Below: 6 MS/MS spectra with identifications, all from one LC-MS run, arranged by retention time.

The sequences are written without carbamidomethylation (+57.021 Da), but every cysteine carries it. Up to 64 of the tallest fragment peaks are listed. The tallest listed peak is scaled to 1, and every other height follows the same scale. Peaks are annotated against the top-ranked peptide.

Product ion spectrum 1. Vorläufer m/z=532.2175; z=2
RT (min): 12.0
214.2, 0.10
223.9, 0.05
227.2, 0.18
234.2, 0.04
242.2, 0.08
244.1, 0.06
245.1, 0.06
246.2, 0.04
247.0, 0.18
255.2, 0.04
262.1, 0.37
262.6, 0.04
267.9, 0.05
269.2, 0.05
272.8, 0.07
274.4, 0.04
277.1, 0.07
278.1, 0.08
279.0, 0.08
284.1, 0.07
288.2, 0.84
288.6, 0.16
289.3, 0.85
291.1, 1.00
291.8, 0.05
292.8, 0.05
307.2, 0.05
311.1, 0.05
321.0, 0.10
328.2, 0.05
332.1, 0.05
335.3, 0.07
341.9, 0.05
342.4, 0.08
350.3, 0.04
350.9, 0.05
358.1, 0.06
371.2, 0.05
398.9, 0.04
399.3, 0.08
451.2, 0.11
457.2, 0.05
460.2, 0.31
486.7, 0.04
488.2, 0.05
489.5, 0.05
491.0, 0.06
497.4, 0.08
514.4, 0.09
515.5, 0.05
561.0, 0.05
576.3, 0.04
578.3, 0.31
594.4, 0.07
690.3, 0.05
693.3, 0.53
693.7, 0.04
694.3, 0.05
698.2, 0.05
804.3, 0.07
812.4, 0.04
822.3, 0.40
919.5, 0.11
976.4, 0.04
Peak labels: 262.1 is y2 | 578.3 is y5 | 693.3 is y6 | 822.3 is y7 | 919.5 is y8 | 460.2 is y8++ | 976.4 is y9 | 242.2 is b3 | 371.2 is b4 | 245.1 is y2-NH3 | 804.3 is y7-H2O | 451.2 is y8-H2O++ | 214.2 is a3
Match: SGPEDSNDSR
Est. probability: 0.99

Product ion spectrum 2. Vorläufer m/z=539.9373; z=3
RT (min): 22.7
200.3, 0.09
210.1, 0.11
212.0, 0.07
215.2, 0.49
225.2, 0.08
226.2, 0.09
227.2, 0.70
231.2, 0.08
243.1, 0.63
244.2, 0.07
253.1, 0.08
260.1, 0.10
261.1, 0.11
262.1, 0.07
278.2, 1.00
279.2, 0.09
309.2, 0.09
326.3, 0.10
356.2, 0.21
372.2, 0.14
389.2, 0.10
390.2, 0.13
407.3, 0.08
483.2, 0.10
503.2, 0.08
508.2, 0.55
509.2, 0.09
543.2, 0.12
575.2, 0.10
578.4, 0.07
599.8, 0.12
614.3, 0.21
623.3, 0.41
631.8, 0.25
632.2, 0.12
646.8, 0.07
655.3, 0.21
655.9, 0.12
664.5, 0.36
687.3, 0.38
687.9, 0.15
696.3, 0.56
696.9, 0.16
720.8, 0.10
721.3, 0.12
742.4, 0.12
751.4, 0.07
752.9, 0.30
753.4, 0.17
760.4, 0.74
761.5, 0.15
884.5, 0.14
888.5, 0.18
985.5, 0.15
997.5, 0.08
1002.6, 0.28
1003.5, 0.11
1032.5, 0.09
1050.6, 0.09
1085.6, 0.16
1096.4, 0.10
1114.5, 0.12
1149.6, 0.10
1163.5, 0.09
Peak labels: 278.2 is y2 | 407.3 is y3 | 508.2 is y4 | 623.3 is y5 | 760.4 is y6 | 888.5 is y7 | 1002.6 is y8 | 1149.6 is y9 | 575.2 is y9++ | 631.8 is y10++ | 696.3 is y11++ | 752.9 is y12++ | 227.2 is b2 | 356.2 is b3 | 260.1 is y2-H2O | 261.1 is y2-NH3 | 389.2 is y3-H2O | 390.2 is y3-NH3 | 742.4 is y6-H2O | 985.5 is y8-NH3 | 687.3 is y11-H2O++ | 509.2 is y4 iso1 | 761.5 is y6 iso1 | 1003.5 is y8 iso1
Match: LLELM[Oxidation]NKHDTEMK
Est. probability: 0.99

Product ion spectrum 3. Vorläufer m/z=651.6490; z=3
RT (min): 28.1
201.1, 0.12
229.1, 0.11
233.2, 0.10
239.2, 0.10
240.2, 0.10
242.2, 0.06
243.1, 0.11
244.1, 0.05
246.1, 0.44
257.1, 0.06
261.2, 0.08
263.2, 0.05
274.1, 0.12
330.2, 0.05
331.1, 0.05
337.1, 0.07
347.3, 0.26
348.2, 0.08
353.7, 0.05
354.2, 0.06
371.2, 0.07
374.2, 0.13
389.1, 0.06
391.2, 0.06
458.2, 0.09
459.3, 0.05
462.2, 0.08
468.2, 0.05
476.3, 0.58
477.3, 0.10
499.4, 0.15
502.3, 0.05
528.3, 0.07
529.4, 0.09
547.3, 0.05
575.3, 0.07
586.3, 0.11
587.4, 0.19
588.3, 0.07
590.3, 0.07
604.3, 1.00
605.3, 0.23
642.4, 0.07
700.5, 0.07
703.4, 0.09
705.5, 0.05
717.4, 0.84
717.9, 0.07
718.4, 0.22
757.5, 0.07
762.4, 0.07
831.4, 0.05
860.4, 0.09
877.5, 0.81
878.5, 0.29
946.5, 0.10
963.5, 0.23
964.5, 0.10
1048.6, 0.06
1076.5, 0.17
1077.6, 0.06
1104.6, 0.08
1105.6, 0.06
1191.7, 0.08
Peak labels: 347.3 is y3 | 476.3 is y4 | 604.3 is y5 | 717.4 is y6 | 877.5 is y7 | 1104.6 is y10 | 1191.7 is y11 | 374.2 is b3 | 502.3 is b4 | 762.4 is b6 | 963.5 is b9 | 1076.5 is b10 | 330.2 is y3-NH3 | 458.2 is y4-H2O | 586.3 is y5-H2O | 700.5 is y6-NH3 | 860.4 is y7-NH3 | 831.4 is b7-H2O | 946.5 is b9-NH3 | 229.1 is b2-NH3 or y2-NH3 | 246.1 is b2 or y2 | 587.4 is y5-NH3 or y11-H2O++ | 477.3 is y4 iso1 | 605.3 is y5 iso1 | 878.5 is y7 iso1 | 964.5 is b9 iso1 | 1077.6 is b10 iso1 | 1105.6 is y10 iso1
Match: MNQKPYSGGLCLQETAR
Est. probability: 0.99

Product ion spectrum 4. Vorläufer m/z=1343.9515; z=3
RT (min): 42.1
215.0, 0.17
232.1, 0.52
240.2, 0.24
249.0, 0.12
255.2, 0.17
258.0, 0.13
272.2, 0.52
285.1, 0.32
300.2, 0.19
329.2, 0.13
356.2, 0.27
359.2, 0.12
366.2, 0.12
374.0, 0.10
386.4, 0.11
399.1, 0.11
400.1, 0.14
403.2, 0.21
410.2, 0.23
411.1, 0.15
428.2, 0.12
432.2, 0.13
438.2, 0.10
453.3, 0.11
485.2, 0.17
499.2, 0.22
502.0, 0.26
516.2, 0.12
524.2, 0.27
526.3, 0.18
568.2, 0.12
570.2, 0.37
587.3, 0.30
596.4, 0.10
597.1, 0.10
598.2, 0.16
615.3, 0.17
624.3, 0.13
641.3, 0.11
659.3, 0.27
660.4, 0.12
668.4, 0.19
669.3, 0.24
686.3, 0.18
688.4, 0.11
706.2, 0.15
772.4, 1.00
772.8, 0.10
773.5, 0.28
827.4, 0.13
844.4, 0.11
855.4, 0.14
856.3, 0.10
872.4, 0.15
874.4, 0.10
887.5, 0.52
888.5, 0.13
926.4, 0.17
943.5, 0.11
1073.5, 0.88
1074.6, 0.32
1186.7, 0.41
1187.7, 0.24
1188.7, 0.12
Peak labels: 272.2 is y2 | 403.2 is y3 | 659.3 is y5 | 772.4 is y6 | 887.5 is y7 | 1073.5 is y8 | 1186.7 is y9 | 232.1 is b2 | 615.3 is b6 | 686.3 is b7 | 872.4 is b8 | 943.5 is b9 | 255.2 is y2-NH3 | 428.2 is b4-NH3 | 485.2 is b5-NH3 | 855.4 is b8-NH3 | 926.4 is b9-NH3 | 587.3 is a6 | 844.4 is a8 | 641.3 is y5-H2O or b17+++ | 660.4 is y5 iso1 | 888.5 is y7 iso1 | 1074.6 is y8 iso1 | 1187.7 is y9 iso1
Match: ACVNGIAWAPHSSCHICTAADDHQALIWDIQQMPR
Est. probability: 0.90

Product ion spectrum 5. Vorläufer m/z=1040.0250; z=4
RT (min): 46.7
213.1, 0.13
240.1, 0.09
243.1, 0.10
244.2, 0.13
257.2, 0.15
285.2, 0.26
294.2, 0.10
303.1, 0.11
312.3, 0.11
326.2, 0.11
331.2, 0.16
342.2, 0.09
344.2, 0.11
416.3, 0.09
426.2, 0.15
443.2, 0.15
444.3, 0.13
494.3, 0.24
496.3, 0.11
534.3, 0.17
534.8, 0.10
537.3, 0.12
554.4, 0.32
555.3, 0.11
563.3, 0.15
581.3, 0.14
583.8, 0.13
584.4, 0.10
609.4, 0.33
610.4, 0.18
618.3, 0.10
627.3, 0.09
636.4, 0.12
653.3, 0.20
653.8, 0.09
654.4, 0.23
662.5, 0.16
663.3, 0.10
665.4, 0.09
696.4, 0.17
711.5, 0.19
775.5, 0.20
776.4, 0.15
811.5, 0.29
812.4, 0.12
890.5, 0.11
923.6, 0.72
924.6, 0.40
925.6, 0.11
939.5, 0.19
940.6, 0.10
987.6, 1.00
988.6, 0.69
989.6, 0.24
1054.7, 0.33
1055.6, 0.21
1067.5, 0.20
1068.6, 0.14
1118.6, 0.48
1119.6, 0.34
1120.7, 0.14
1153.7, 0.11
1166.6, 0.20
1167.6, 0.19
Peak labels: 303.1 is y2 | 416.3 is y3 | 563.3 is y4 | 662.5 is y5 | 775.5 is y6 | 890.5 is y7 | 987.6 is y8 | 494.3 is y8++ | 1118.6 is y9 | 285.2 is b2 | 496.3 is b4 | 609.4 is b5 | 696.4 is b6 | 811.5 is b7 | 939.5 is b8 | 1067.5 is b9 | 534.3 is b9++ | 1166.6 is b10 | 627.3 is b11++ | 257.2 is a2 | 610.4 is b5 iso1 | 812.4 is b7 iso1 | 940.6 is b8 iso1 | 988.6 is y8 iso1 | 1068.6 is b9 iso1 | 1119.6 is y9 iso1
Match: RQPNISDQQVSALSYSDQIQQPLTNQVMPDIVM[Oxidation]LQR
Est. probability: 0.90

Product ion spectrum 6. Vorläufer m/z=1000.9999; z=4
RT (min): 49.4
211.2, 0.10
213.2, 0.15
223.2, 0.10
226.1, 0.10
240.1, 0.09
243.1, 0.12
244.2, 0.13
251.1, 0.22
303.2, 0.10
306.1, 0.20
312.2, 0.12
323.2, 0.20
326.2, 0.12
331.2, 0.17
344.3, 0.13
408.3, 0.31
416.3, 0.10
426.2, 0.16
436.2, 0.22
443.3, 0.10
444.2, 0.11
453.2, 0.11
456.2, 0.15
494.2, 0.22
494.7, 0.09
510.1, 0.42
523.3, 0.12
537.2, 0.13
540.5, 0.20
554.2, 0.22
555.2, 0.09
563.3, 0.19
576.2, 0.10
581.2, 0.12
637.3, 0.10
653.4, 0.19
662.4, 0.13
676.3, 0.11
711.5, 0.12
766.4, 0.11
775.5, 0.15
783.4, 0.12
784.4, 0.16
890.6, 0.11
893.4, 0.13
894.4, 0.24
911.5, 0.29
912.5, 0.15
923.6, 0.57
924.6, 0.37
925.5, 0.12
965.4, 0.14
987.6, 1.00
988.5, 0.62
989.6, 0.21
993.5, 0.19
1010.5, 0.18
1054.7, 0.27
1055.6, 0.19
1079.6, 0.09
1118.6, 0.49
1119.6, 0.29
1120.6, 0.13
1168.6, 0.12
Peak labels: 303.2 is y2 | 416.3 is y3 | 563.3 is y4 | 662.4 is y5 | 775.5 is y6 | 890.6 is y7 | 987.6 is y8 | 1118.6 is y9 | 226.1 is b2 | 453.2 is b4 | 783.4 is b7 | 911.5 is b8 | 1010.5 is b9 | 1168.6 is b11 | 323.2 is b3-NH3 | 523.3 is b5-NH3 | 893.4 is b8-H2O | 894.4 is b8-NH3 | 993.5 is b9-NH3 | 1079.6 is b10-H2O | 312.2 is a3 | 766.4 is b7-NH3 or b14++ | 912.5 is b8 iso1 | 988.5 is y8 iso1 | 1119.6 is y9 iso1
Match: QPNISDQQVSALSYSDQIQQPLTNQVMPDIVM[Oxidation]LQR
Est. probability: 0.90

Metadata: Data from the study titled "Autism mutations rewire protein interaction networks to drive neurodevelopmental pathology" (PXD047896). The biological source of the sample is Homo sapiens. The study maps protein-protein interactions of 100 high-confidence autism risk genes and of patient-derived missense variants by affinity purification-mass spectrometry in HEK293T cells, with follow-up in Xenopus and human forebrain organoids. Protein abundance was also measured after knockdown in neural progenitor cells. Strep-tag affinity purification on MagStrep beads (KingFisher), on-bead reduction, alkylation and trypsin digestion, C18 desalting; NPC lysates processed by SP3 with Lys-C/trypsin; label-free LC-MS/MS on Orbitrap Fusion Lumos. Sample conditions: method: Orbitrap Fusion Lumos, label-free. Cleaved with trypsin. Tandem mass spectra were obtained by HCD. Fragment tolerance: 0.5 m/z.